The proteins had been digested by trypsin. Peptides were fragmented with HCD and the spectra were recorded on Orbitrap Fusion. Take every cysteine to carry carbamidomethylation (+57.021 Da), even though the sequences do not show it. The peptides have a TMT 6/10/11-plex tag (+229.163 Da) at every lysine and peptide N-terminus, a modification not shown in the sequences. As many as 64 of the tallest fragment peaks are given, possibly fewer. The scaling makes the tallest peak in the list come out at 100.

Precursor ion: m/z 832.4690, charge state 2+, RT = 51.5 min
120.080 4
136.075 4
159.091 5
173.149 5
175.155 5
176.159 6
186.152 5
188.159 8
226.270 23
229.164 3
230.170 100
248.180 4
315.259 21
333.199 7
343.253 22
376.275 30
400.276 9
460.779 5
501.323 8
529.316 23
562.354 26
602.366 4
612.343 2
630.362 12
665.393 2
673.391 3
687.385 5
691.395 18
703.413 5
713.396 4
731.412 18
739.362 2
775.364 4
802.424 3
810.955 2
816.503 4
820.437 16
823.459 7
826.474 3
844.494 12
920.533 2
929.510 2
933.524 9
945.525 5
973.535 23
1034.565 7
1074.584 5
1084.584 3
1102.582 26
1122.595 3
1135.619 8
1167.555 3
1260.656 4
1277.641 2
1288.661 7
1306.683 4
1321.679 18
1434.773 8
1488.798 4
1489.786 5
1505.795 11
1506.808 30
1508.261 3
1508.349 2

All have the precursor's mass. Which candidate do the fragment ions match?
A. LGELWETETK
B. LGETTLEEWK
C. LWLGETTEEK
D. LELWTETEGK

B.

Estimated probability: 0.99
Fragment matches:
159.091  imm W
230.170  cleaved tag
315.259  a1
343.253  b1
376.275  y1
400.276  b2
501.323  a3
529.316  b3
562.354  y2
602.366  a4
630.362  b4
673.391  y3-H2O
691.395  y3
703.413  a5
713.396  b5-H2O
731.412  b5
802.424  y4-H2O
816.503  a6
820.437  y4
823.459  parent-H2O 2+
844.494  b6
933.524  y5
973.535  b7
1034.565  y6
1074.584  a8
1102.582  b8
1135.619  y7
1260.656  a9
1288.661  b9
1321.679  y9